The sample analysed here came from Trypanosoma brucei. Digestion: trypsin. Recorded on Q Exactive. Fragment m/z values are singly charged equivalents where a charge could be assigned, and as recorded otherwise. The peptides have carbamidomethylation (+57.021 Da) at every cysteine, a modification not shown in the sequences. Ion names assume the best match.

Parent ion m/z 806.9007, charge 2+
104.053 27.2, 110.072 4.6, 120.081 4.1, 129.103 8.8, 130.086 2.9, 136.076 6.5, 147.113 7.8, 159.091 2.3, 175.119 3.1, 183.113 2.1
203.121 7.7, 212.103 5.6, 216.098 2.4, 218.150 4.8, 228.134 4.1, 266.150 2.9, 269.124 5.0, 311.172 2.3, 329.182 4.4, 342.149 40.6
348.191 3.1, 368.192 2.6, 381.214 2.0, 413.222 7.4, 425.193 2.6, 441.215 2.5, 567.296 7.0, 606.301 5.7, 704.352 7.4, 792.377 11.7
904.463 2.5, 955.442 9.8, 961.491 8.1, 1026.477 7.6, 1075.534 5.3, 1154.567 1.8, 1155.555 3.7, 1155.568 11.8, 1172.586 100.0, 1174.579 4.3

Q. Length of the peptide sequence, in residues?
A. Number of residues: 14.

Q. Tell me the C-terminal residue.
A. K (lysine).

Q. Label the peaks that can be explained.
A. immonium M (104.053) | immonium H (110.072) | y1-18 (129.103) | y1-17 (130.086) | immonium Y (136.076) | y1 (147.113) | immonium W (159.091) | a2 (183.113) | int(PN) (212.103) | y2 (218.150) | int(PNG) (269.124) | int(VPN) (311.172) | b3 (342.149) | int(VPNG) (368.192) | y3 (381.214) | a4 (413.222) | int(THW) (425.193) | b4 (441.215) | y4 (567.296) | int(PNGVTH) (606.301) | y5 (704.352) | y7 (904.463) | y8 (961.491) | y9 (1075.534) | y10-18 (1154.567) | y10-17 (1155.555) | y10 (1172.586)

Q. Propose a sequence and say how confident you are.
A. [-17.0265]-QVMVPNGVTHWYAK, 99%

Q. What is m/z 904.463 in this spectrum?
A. The signal at m/z 904.463 is annotated y7: the last 7 residues (VTHWYAK), charge 1+.

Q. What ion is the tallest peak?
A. m/z 1172.586 is due to y10, that is, the last 10 residues (PNGVTHWYAK), charge 1+.

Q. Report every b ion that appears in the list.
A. b3 and b4.